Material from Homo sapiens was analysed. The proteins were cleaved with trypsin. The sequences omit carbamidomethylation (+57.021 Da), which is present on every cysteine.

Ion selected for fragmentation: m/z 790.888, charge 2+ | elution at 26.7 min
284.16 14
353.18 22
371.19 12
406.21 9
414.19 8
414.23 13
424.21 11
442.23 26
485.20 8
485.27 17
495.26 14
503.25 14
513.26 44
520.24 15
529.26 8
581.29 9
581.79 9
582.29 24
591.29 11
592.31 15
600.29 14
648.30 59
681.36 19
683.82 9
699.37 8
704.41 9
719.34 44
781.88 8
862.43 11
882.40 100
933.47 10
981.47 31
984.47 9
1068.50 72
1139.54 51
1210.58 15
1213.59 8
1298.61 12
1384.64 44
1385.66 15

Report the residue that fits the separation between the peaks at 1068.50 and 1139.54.
The observed gap, 71.04, agrees with the residue mass of alanine (A), 71.04.

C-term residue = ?
Residue: arginine (R).

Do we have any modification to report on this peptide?
No modifications to list.

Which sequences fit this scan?
1) PVSSAASVYAGAGGSGSR, probability 99%

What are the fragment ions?
284.16 b3
353.18 b4-H2O
371.19 b4
406.21 y4
414.23 a5
424.21 b5-H2O
442.23 b5
495.26 b6-H2O
513.26 b6
520.24 y6
582.29 b7-H2O
591.29 y7
600.29 b7
648.30 y8
681.36 b8-H2O
683.82 y16-H2O++
699.37 b8
719.34 y9
781.88 parent-H2O++
862.43 b9
882.40 y10
933.47 b10
981.47 y11
1068.50 y12
1139.54 y13
1210.58 y14
1384.64 y16